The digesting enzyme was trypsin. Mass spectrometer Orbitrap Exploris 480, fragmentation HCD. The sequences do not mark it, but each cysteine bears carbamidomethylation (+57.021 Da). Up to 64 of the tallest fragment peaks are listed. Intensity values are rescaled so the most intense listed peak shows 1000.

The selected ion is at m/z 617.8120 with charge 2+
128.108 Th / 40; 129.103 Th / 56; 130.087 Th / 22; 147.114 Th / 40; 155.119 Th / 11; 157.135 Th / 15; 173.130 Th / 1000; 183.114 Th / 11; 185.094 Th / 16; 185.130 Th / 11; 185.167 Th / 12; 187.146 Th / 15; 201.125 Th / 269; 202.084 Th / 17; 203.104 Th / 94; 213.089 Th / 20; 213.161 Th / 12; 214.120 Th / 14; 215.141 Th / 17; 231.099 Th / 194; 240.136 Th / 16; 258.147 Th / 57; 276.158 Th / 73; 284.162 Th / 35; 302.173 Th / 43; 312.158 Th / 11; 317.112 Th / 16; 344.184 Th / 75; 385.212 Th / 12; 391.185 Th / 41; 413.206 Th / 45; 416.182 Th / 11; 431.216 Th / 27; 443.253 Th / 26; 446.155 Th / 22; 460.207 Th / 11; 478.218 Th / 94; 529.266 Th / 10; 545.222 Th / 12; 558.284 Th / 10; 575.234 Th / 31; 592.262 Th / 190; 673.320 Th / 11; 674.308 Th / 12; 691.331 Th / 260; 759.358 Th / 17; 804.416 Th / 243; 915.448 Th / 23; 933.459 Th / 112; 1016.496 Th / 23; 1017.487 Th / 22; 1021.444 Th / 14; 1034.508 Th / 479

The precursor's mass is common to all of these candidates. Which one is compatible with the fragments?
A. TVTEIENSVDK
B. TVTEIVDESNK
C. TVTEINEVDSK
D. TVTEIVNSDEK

Which one? D, TVTEIVNSDEK. Matched b and y ions stand at 8 for A, 9 for B, 8 for C and 12 for D.

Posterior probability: 99%
Ion assignments: 147.114: y1; 276.158: y2; 391.185: y3; 478.218: y4; 592.262: y5; 691.331: y6; 804.416: y7; 933.459: y8; 1034.508: y9; 201.125: b2; 302.173: b3; 431.216: b4; 129.103: y1-18; 130.087: y1-17; 258.147: y2-18; 460.207: y4-18; 575.234: y5-17; 673.320: y6-18; 674.308: y6-17; 915.448: y8-18; 1016.496: y9-18; 1017.487: y9-17; 558.284: y10-18^2; 183.114: b2-18; 284.162: b3-18; 413.206: b4-18; 173.130: a2; 185.167: int IV-28; 202.084: int NS; 203.104: int TE-28; 213.089: int TE-18; 213.161: int IV; 214.120: int VN; 231.099: int TE; 317.112: int NSD; 344.184: int TEI; 416.182: int VNSD; 443.253: int VTEI; 446.155: int NSDE